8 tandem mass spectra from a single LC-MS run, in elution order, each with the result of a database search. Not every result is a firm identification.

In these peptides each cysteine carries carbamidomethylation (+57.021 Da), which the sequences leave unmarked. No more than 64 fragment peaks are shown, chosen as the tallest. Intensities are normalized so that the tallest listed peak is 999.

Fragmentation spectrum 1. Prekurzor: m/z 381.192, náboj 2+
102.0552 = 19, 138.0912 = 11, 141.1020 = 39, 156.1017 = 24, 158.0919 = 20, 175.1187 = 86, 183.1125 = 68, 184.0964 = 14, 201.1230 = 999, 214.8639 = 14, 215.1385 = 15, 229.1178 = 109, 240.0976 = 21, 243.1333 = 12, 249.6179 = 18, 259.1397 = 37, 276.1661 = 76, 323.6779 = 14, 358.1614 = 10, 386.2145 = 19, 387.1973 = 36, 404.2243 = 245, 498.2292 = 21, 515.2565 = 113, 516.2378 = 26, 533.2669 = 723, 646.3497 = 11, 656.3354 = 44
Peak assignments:
- y1, 175.1187
- y4, 404.2243
- y5, 533.2669
- y6, 646.3497
- y6^2, 323.6779
- b2, 229.1178
- b3, 358.1614
- y1-NH3, 158.0919
- y4-H2O, 386.2145
- y4-NH3, 387.1973
- y5-H2O, 515.2565
- a2, 201.1230
- int LE-CO, 215.1385
- int LE, 243.1333
- E immonium, 102.0552
Leading candidate: DLETGAR
Reliability: 99%
Other possibilities: -
Calculated monoisotopic mass: 760.3715 Da
Intensity explained: 85%
Bonds covered: 4 of 6
Protein's organism: Mus musculus
Measured neutral mass: 760.369 Da

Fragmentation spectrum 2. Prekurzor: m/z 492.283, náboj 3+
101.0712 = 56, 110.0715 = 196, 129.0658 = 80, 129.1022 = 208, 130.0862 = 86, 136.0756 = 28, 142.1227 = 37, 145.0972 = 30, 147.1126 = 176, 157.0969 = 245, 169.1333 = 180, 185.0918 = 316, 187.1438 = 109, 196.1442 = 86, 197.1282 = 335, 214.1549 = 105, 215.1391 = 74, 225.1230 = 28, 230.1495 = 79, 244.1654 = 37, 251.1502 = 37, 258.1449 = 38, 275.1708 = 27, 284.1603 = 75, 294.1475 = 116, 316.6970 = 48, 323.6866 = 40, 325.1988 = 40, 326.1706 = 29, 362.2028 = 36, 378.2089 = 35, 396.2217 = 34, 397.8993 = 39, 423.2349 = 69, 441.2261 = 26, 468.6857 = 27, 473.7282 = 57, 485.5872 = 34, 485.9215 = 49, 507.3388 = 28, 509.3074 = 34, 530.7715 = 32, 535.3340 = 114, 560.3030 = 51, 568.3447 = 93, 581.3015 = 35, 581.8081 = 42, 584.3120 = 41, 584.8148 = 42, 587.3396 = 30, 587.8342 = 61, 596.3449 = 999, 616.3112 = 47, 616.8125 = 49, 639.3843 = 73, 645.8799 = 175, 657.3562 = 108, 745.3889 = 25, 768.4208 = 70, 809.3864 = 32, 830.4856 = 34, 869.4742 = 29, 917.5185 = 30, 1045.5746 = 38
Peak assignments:
- y1, 147.1126
- y2, 275.1708
- y3, 362.2028
- y5, 560.3030
- y6, 657.3562
- y11^2, 596.3449
- y11^3, 397.8993
- y12^2, 645.8799
- b2, 185.0918
- b3, 284.1603
- y1-H2O, 129.1022
- y1-NH3, 130.0862
- y2-NH3, 258.1449
- y11-H2O^2, 587.3396
- y11-NH3^2, 587.8342
- a2, 157.0969
- int PV-CO, 169.1333
- int PV, 197.1282
- int PAR, 325.1988
- int PARPL, 535.3340
- Q immonium, 101.0712
Leading candidate: SPVPARPLPPTSQK
Reliability: 99%
Other possibilities: -
Calculated monoisotopic mass: 1473.8304 Da
Intensity explained: 60%
Bonds covered: 7 of 13
Protein's organism: Mus musculus
Measured neutral mass: 1473.827 Da

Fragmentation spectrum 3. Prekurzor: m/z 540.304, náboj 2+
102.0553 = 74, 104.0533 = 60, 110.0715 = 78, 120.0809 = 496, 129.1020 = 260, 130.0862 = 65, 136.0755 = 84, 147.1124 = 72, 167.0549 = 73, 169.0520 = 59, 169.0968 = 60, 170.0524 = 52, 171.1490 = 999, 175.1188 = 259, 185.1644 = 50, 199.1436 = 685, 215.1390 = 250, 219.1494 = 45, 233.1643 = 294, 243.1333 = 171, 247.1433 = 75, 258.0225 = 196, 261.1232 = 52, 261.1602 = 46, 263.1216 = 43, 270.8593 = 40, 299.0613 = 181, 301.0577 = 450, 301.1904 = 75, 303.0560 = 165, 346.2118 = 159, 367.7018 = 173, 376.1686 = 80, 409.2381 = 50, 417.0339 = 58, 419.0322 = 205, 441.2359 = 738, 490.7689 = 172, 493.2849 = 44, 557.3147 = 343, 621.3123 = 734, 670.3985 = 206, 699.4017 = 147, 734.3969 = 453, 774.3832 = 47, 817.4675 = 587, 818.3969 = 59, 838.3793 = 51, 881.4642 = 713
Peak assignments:
- y1, 175.1188
- y5, 621.3123
- y6, 734.3969
- y6^2, 367.7018
- y7, 881.4642
- y7^2, 441.2359
- y8^2, 490.7689
- b2, 199.1436
- b3, 346.2118
- y5-CH4SO, 557.3147
- y6-CH4SO, 670.3985
- y7-CH4SO, 817.4675
- y7-CH4SO^2, 409.2381
- a2, 171.1490
- int VF-CO, 219.1494
- int FL-CO, 233.1643
- int VF, 247.1433
- int FL, 261.1602
- M immonium, 104.0533
- F immonium, 120.0809
Leading candidate: VVFLGNM(ox)KR
Reliability: 99%
Other possibilities: -
Calculated monoisotopic mass: 1078.5957 Da
Intensity explained: 69%
Bonds covered: 5 of 8
Protein's organism: Mus musculus
Measured neutral mass: 1078.593 Da

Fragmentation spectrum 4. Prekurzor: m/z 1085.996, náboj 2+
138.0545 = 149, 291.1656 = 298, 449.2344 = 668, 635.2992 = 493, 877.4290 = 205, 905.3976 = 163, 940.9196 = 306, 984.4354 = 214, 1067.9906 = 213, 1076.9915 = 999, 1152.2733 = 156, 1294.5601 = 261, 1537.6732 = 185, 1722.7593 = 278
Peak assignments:
- y13, 1722.7593
- b4, 449.2344
- prec-H2O^2, 1076.9915
Leading candidate: SLFTNNVVDYLHCICCR
Reliability: 60%
Other possibilities: -
Measured neutral mass: 2169.977 Da

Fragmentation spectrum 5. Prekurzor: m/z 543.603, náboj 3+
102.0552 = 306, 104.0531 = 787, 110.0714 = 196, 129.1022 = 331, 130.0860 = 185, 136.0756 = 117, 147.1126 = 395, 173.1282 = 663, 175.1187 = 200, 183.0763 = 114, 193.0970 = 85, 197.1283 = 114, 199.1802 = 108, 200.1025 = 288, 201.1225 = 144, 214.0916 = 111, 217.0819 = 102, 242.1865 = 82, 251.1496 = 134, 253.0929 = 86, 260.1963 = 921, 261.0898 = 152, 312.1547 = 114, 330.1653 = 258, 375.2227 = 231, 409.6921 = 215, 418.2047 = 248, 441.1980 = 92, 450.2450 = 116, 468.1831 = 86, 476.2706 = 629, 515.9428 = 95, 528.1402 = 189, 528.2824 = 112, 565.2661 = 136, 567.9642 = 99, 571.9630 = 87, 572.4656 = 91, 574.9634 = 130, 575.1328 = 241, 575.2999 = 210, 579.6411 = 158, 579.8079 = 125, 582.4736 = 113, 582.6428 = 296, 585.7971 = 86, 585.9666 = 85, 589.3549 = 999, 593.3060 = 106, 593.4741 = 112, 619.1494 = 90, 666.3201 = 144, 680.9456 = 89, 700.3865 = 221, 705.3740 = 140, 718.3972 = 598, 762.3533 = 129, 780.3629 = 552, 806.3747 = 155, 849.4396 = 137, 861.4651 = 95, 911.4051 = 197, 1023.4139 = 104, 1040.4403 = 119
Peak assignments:
- y1, 147.1126
- y2, 260.1963
- y3, 375.2227
- y4, 476.2706
- y5, 589.3549
- y6, 718.3972
- y7, 849.4396
- b2, 200.1025
- b4, 450.2450
- b5, 565.2661
- b6, 666.3201
- b7, 780.3629
- b8, 911.4051
- b9, 1040.4403
- y1-H2O, 129.1022
- y1-NH3, 130.0860
- y2-H2O, 242.1865
- y6-H2O, 700.3865
- b2-NH3, 183.0763
- b7-H2O, 762.3533
- b9-NH3, 1023.4139
- int DT, 217.0819
- int LH, 251.1496
- int HD, 253.0929
- int ME, 261.0898
- int LTD-H2O, 312.1547
- int LTD, 330.1653
- int HDTN, 468.1831
- E immonium, 102.0552
- M immonium, 104.0531
- H immonium, 110.0714
Leading candidate: AQLHDTNMELTDLK
Reliability: 99%
Other possibilities: -
Calculated monoisotopic mass: 1627.7876 Da
Intensity explained: 64%
Bonds covered: 11 of 13
Protein's organism: Mus musculus
Measured neutral mass: 1627.787 Da

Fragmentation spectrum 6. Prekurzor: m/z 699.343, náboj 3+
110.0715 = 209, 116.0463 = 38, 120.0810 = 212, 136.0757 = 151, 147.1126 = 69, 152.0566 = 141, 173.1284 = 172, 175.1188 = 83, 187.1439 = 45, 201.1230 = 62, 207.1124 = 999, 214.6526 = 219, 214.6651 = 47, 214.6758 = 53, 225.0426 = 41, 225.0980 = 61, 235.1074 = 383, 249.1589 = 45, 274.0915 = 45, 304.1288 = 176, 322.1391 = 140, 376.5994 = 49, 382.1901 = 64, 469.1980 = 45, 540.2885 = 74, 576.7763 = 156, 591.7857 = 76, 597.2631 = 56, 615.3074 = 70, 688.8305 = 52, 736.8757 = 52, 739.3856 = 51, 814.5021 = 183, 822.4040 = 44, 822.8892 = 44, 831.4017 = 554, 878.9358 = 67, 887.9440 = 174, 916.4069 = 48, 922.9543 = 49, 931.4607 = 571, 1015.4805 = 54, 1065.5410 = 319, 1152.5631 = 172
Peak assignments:
- y1, 175.1188
- y4, 540.2885
- y6, 739.3856
- y9, 1065.5410
- y12^2, 688.8305
- y15^2, 831.4017
- y16^2, 887.9440
- y17^2, 931.4607
- b2, 235.1074
- b3, 322.1391
- y15-H2O^2, 822.4040
- y15-NH3^2, 822.8892
- y16-H2O^2, 878.9358
- y17-NH3^2, 922.9543
- b3-H2O, 304.1288
- a2, 207.1124
- int SL-CO, 173.1284
- int SL, 201.1230
- int SH, 225.0980
- H immonium, 110.0715
- F immonium, 120.0810
Leading candidate: SFSLGDLSHSPQTAQHVER
Reliability: 99%
Other possibilities: -
Calculated monoisotopic mass: 2095.0083 Da
Intensity explained: 70%
Bonds covered: 8 of 18
Protein's organism: Mus musculus
Measured neutral mass: 2095.007 Da

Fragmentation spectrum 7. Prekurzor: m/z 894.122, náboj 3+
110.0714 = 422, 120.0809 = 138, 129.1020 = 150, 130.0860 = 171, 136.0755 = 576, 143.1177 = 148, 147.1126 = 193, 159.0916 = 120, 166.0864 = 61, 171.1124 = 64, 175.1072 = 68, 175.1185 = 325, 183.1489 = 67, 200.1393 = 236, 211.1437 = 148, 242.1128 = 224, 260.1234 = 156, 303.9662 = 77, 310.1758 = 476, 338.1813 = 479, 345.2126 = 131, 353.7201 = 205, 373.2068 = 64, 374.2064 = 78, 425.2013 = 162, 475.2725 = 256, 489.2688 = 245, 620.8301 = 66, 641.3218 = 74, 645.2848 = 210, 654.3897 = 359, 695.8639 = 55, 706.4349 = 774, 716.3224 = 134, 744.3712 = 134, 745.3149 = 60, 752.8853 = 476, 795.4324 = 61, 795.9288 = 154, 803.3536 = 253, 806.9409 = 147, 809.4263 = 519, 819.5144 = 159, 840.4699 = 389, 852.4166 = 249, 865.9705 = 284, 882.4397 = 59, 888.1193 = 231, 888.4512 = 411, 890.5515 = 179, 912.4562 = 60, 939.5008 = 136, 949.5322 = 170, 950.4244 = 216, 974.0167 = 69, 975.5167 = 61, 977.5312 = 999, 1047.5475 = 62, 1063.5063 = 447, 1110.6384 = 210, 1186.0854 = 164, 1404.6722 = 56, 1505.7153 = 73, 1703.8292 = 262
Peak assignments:
- y1, 147.1126
- y2, 310.1758
- y3, 425.2013
- y5, 645.2848
- y6, 716.3224
- y7, 803.3536
- y8, 950.4244
- y9, 1063.5063
- y12, 1404.6722
- y13, 1505.7153
- y15, 1703.8292
- y15^2, 852.4166
- b6, 654.3897
- b7, 840.4699
- b8, 977.5312
- b8^2, 489.2688
- b12^2, 695.8639
- b13^2, 752.8853
- b14^2, 809.4263
- b15^2, 865.9705
- b16^2, 939.5008
- b21^2, 1186.0854
- y1-H2O, 129.1020
- y1-NH3, 130.0860
- b2-NH3^2, 120.0809
- b13-NH3^2, 744.3712
- b17-H2O^2, 974.0167
- a8, 949.5322
- prec-H2O^3, 888.1193
- prec-NH3^3, 888.4512
- int GL-CO, 143.1177
- int GL, 171.1124
- int PTTNNI, 641.3218
- H immonium, 110.0714
- Y immonium, 136.0755
- W immonium, 159.0916
Leading candidate: RVGLVEWHPTTNNILFSAGYDYK
Reliability: 99%
Other possibilities: -
Calculated monoisotopic mass: 2679.3445 Da
Intensity explained: 67%
Bonds covered: 15 of 22
Protein's organism: Mus musculus
Measured neutral mass: 2679.344 Da

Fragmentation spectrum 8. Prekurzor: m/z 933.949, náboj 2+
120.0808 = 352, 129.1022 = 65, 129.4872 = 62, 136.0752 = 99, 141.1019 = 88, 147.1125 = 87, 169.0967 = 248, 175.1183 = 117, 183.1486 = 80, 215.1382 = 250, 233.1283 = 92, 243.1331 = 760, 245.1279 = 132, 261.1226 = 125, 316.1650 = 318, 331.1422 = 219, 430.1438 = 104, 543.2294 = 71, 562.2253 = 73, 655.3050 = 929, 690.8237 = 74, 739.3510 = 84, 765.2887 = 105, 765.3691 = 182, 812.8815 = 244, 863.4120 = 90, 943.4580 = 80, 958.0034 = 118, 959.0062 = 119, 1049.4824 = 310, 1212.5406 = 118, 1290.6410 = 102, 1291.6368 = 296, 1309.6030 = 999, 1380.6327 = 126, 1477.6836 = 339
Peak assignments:
- y1, 147.1125
- y8, 863.4120
- y9, 1049.4824
- y10, 1212.5406
- y11, 1309.6030
- y11^2, 655.3050
- y12, 1380.6327
- y12^2, 690.8237
- y13, 1477.6836
- y13^2, 739.3510
- y14^2, 812.8815
- b2, 243.1331
- y1-H2O, 129.1022
- a2, 215.1382
- int PA-CO, 141.1019
- int PA, 169.0967
- int PY-CO, 233.1283
- int FP, 245.1279
- int PY, 261.1226
- int FPA, 316.1650
- int PYWD, 562.2253
- F immonium, 120.0808
- Y immonium, 136.0752
Leading candidate: LEFPAPYWDNITDSAK
Reliability: 99%
Other possibilities: -
Calculated monoisotopic mass: 1865.8836 Da
Intensity explained: 78%
Bonds covered: 8 of 15
Protein's organism: Mus musculus
Measured neutral mass: 1865.883 Da

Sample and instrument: Origin (species): Mus musculus. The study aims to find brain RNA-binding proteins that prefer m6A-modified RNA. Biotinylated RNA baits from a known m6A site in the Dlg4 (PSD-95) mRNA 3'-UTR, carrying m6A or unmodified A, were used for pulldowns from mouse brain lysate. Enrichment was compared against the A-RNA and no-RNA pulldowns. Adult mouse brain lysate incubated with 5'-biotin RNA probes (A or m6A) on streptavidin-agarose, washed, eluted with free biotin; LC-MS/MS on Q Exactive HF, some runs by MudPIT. Digestion enzyme: trypsin. Source instrument: Q Exactive HF.